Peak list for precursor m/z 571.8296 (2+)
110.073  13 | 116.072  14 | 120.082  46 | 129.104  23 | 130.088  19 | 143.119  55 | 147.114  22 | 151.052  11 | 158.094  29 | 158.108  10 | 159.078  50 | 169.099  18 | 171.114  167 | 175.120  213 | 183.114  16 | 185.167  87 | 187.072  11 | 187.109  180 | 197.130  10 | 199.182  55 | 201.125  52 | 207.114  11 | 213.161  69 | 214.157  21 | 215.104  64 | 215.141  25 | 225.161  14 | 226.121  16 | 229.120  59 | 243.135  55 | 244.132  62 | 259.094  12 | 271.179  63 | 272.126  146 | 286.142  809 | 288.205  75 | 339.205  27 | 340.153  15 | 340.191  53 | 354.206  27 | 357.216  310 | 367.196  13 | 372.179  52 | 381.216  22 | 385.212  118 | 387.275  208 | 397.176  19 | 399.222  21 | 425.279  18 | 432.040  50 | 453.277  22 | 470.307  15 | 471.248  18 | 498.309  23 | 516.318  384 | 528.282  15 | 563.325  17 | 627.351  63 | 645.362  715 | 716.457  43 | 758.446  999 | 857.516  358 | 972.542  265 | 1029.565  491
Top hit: IGDVLEEVIR
ID confidence: 99%
Molecular formula: C50H87N13O17 | Precursor mass error: +9.1 ppm | Matched intensity: 88% | Species: Homo sapiens | Observed mass: 1141.645 Da | Residues the ladder does not order: none
Assignments:
ion	m/z
y6	758.446
b3	286.142
y5	645.362
y9	1029.565
y4	516.318
y7	857.516
a4	357.216
y8	972.542
y1	175.120
y3	387.275
int DV-CO	187.109
b2	171.114
int GDV	272.126
b4	385.212
int VL-CO	185.167
y2	288.205
int VL	213.161
int DV	215.104
y5-H2O	627.351
y2-NH3	271.179
int EV	229.120
a2	143.119
int LE	243.135
int LEE	372.179
int EV-CO	201.125
y1-NH3	158.094
int LE-CO	215.141
y4-H2O	498.309
int VLEE	471.248
int EE	259.094

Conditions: The sample was prepared from Homo sapiens. The method of fragmentation was HCD.